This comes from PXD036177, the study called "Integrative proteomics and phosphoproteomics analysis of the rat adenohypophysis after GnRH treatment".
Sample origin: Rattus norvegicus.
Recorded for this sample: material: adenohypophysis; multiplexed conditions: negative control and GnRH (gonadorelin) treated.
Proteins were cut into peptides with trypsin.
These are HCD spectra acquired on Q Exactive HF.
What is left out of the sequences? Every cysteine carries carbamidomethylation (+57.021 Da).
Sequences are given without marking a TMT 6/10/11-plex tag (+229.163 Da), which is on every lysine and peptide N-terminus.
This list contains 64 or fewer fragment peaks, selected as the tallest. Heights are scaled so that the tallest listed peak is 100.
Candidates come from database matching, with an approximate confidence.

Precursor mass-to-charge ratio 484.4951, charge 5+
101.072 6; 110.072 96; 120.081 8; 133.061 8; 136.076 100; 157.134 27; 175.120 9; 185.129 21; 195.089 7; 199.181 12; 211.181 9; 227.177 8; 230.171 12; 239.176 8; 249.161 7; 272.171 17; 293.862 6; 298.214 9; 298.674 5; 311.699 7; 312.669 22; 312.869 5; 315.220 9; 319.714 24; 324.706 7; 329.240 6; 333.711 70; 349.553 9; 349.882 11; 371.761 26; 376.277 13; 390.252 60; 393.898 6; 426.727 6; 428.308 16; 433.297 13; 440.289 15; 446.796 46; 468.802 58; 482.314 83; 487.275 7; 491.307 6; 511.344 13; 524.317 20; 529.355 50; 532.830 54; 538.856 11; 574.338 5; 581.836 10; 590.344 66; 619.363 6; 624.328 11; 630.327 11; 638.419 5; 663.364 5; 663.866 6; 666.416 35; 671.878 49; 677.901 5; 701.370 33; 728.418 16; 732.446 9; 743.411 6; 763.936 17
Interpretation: VVTHLLALYN(deam)QGHIKPR (0.98)
Mods: deamidation on N10
Chemical formula: C106[13C]8H186N28[15N]2O27
Calculated mass: 2417.4313 Da
Mass error: +3.2 ppm
Source protein: Synaptic vesicle membrane protein VAT-1 homolog (Vat1, Q3MIE4)
Residues: 352-368
Stretches of unproven order: none
Assignments: 101.072 imm Q, 110.072 imm H, 136.076 imm Y, 157.134 internal LA-CO, 175.120 y1, 185.129 internal LA, 195.089 internal GH, 199.181 internal LL-CO, 227.177 internal LL, 230.171 tag ion, 272.171 y2, 293.862 y5 3+, 298.214 internal LLA, 312.869 y6 3+, 315.220 y3 2+, 324.706 b4-H2O 2+, 329.240 b1, 333.711 b4 2+, 371.761 y4 2+, 390.252 b5 2+, 393.898 y8 3+, 428.308 b2, 440.289 y5 2+, 446.796 b6 2+, 468.802 y6 2+, 482.314 b7 2+, 511.344 b3-H2O, 524.317 y7-NH3 2+, 529.355 b3, 532.830 y7 2+, 538.856 b8 2+, 581.836 y8-NH3 2+, 590.344 y8 2+, 638.419 a4, 663.364 y9-NH3 2+, 663.866 y9-NH3 2+ isotope, 666.416 b4, 671.878 y9 2+, 677.901 b10 2+, 728.418 y10 2+, 763.936 y11 2+